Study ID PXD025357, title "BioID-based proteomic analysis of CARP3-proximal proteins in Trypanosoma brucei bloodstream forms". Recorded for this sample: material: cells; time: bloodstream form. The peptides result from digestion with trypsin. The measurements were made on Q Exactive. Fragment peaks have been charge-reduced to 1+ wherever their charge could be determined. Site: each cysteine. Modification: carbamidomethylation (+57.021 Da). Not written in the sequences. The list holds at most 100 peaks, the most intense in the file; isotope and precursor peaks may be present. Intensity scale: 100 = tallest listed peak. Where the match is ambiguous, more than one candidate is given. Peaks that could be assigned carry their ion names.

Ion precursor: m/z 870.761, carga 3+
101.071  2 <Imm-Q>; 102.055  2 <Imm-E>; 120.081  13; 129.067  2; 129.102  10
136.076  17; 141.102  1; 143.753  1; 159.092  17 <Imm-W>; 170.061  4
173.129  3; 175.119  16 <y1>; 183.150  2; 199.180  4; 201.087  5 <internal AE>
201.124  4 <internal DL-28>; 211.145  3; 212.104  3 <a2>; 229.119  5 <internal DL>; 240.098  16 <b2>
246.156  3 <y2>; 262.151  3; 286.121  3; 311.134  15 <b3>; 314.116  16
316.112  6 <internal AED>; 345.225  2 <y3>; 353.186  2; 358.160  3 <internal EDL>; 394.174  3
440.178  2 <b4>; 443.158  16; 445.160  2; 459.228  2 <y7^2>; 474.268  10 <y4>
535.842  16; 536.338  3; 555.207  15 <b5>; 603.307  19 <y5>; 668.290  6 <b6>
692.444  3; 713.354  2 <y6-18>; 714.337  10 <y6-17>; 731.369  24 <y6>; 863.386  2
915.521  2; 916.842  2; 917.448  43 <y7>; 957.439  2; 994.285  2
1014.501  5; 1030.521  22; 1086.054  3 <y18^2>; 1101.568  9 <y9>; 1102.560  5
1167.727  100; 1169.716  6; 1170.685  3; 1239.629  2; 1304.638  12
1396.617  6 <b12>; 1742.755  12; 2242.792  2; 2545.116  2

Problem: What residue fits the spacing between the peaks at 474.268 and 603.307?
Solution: The peaks are 129.039 apart, matching glutamate (E) with residue mass 129.043.

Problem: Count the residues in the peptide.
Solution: The peptide has 22 residues.

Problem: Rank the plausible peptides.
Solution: [-17.0265]-QQAEDLQDELKDLALWQEEVAR (confidence 99%)